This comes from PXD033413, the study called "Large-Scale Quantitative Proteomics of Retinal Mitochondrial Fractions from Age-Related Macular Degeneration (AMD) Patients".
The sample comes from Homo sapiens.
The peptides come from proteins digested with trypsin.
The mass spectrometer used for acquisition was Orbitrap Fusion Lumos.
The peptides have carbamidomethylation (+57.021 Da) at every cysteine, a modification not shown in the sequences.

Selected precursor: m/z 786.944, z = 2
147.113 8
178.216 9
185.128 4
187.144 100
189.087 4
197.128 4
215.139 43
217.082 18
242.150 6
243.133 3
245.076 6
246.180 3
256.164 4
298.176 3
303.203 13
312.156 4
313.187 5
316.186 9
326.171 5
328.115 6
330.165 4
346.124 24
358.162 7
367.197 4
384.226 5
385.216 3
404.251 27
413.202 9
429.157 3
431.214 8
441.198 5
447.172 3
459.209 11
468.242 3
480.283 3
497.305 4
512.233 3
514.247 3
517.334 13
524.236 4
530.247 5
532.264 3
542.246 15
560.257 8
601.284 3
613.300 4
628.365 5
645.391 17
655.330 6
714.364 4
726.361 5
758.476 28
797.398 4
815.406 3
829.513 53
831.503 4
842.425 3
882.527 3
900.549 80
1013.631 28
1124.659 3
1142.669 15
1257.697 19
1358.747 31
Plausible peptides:
1. TLTDELAALQITGVK | 99%
Chemical formula: C69H121N17O24
Monoisotopic mass: 1571.8770 Da
Bonds covered: 13 of 14
Protein: Estradiol 17-beta-dehydrogenase 11 (HSD17B11, Q8NBQ5)
Taxon: Homo sapiens
Measured neutral mass: 1571.873 Da
Fragment annotation: 147.11: y1 | 185.13: internal-LA | 187.14: a2 | 189.09: internal-TD-CO | 197.13: b2-H2O | 215.14: b2 | 217.08: internal-TD | 242.15: internal-LQ | 243.13: internal-EL | 245.08: internal-DE | 246.18: y2 | 256.16: internal-LAA | 298.18: b3-H2O | 303.20: y3 | 312.16: internal-LTD-H2O | 313.19: internal-ALQ | 316.19: b3 | 328.12: internal-TDE-H2O | 330.17: internal-LTD | 346.12: internal-TDE | 358.16: internal-DEL | 384.23: internal-AALQ | 404.25: y4 | 413.20: b4-H2O | 431.21: b4 | 459.21: internal-LTDE | 517.33: y5 | 532.26: a5 | 542.25: b5-H2O | 560.26: b5 | 628.37: y6-NH3 | 645.39: y6 | 655.33: b6-H2O | 726.36: b7-H2O | 758.48: y7 | 797.40: b8-H2O | 815.41: b8 | 829.51: y8 | 900.55: y9 | 1013.63: y10 | 1124.66: y11-H2O | 1142.67: y11 | 1257.70: y12 | 1358.75: y13